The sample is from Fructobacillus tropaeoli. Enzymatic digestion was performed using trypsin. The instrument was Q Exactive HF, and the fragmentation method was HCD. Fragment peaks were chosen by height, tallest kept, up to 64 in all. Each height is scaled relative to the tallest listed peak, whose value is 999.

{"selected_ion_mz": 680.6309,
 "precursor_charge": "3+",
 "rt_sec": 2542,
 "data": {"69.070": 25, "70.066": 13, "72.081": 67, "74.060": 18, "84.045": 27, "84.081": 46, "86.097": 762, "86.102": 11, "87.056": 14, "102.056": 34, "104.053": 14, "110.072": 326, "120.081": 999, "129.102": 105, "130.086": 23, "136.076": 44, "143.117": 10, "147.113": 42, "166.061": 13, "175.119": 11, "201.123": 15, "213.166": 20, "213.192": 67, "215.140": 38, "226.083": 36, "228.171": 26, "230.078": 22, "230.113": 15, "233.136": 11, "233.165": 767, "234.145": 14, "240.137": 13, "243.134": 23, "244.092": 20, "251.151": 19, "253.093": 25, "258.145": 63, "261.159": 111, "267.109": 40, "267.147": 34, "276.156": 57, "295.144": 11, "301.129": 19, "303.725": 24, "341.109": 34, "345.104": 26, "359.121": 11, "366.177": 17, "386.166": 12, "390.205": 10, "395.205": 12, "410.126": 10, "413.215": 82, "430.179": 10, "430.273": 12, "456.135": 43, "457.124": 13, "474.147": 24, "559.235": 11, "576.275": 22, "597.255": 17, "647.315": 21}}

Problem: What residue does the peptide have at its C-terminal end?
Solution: K, lysine.

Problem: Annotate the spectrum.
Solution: y1 = 147.113, y1++ = 74.060, y2 = 276.156, y3 = 413.215, y4 = 576.275, y5 = 647.315, y9++ = 597.255, b2 = 261.159, b3 = 390.205, y1-H2O = 129.102, y1-NH3 = 130.086, y2-H2O = 258.145, y3-H2O = 395.205, a2 = 233.165, internal IE-CO = 215.140, internal EN-H2O = 226.083, internal ND = 230.078, internal IE = 243.134, internal EN = 244.092, internal IH = 251.151, internal HD = 253.093, internal HE = 267.109, internal YH = 301.129, internal END-H2O = 341.109, internal NDD = 345.104, internal END = 359.121, internal DIH = 366.177, internal ENDD = 474.147, E-H2O immonium = 84.045, K-NH3 immonium = 84.081, L/I immonium = 86.097, N immonium = 87.056, E immonium = 102.056, M immonium = 104.053, H immonium = 110.072, F immonium = 120.081, Y immonium = 136.076

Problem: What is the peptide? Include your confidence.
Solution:
1. FIENDDIHDYMAYHEK: high